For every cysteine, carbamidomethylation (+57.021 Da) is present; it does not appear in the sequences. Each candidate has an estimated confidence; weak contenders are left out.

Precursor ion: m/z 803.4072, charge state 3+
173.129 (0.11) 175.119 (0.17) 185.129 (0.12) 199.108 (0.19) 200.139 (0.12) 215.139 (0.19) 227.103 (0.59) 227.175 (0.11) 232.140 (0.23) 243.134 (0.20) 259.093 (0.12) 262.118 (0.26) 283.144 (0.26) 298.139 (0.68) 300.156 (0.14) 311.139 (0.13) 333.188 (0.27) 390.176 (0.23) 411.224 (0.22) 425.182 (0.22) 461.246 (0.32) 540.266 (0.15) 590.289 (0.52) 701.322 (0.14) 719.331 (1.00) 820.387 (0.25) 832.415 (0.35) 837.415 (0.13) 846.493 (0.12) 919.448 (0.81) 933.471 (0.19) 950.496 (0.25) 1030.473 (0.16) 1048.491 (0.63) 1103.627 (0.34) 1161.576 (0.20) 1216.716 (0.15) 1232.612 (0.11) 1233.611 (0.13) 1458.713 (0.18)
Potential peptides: {"YFNLEGLLPEAIESIEEQTGR": 0.99}
Calculated mass: 2407.1907 Da
Precursor error: +3.8 ppm
Intensity explained: 90%
Bond coverage: 15 of 20
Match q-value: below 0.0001
Measured neutral mass: 2407.200 Da
Order not shown by the fragments: Y1-F2, L4-L7, P9-E10
Fragment matches: 175.119 = y1, 185.129 = AI internal, 199.108 = PE-CO internal, 215.139 = LE-CO internal, 227.103 = PE internal, 227.175 = LL internal, 232.140 = y2, 243.134 = LE internal, 259.093 = EE internal, 262.118 = FN internal, 283.144 = a2, 298.139 = PEA internal, 300.156 = LEG internal, 311.139 = b2, 333.188 = y3, 411.224 = LPEA internal, 425.182 = b3, 461.246 = y4, 540.266 = PEAIE internal, 590.289 = y5, 701.322 = y6-H2O, 719.331 = y6, 820.387 = b7-NH3, 832.415 = y7, 837.415 = b7, 919.448 = y8, 933.471 = b8-NH3, 950.496 = b8, 1030.473 = y9-H2O, 1048.491 = y9, 1161.576 = y10, 1232.612 = y11, 1233.611 = y11 13C, 1458.713 = y13

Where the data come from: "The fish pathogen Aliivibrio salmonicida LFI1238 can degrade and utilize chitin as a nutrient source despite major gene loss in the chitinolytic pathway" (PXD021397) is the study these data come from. The specimen is from Aliivibrio salmonicida LFI1238. Conditions of this sample: strain: LFI1238; medium: minimal medium with 1% beta-chitin as sole carbon source; time: mid-exponential phase. Cleavage enzyme: trypsin. Note that the data were acquired on Q Exactive with HCD fragmentation.